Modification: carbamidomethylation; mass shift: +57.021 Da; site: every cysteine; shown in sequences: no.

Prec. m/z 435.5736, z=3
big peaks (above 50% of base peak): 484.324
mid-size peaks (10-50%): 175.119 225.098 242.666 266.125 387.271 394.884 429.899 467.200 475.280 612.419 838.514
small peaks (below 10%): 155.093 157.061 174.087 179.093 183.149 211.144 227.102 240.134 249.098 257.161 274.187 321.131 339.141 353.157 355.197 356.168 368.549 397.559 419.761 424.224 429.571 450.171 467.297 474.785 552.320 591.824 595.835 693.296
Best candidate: NSHQPEKPLVR (0.99)
Modifications: none; Theoretical neutral mass: 1303.6997 Da; Matched intensity: 88%; Bond coverage: 9 of 10; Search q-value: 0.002; From protein: Double-strand break repair protein MRE11 (MRE11, P49959); Species: Homo sapiens; Peptide ends: one end was not made by the enzyme; Residues the ladder does not order: P5-E6
Marked peaks: 484.324 is y4 | 242.666 is y4^2 | 838.514 is y7 | 175.119 is y1 | 387.271 is y3 | 467.200 is b4 | 266.125 is internal-HQ | 475.280 is y8-17^2 | 612.419 is y5 | 429.899 is precursor-17^3 | 225.098 is b4-18^2 | 274.187 is y2 | 339.141 is b3 | 474.785 is y8-18^2 | 419.761 is y7^2 | 174.087 is a2 | 183.149 is internal-PL-28 | 353.157 is internal-SHQ | 552.320 is y9^2 | 211.144 is internal-PL | 693.296 is b6 | 450.171 is b4-17 | 368.549 is y9^3 | 467.297 is y4-17 | 397.559 is y10^3 | 355.197 is internal-PEK | 321.131 is b3-18 | 595.835 is y10^2 | 257.161 is y2-17 | 227.102 is internal-PE | 429.571 is precursor-18^3

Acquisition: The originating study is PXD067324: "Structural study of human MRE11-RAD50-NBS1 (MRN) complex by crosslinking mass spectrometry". The sample derives from Homo sapiens. Crosslinking mass spectrometry of purified recombinant human MRE11-RAD50-NBS1 (MRN) complex bound to DNA in the presence of ATM, to support cryo-EM structural models of DNA end sensing. One crosslinked gel sample was injected twice with two stepped collision energy settings. The sample: material: purified recombinant MRN complex with ATM and DNA; strain: Expi293F (expression host); treatment: BS3 crosslinking with 80 bp dsDNA, ATP and ATM; extract: in-gel trypsin digest. The protein sample was treated with trypsin for digestion. The instrument used was Orbitrap Exploris 480. Processing: isotope clusters collapsed and converted to charge 1; other peaks left as measured.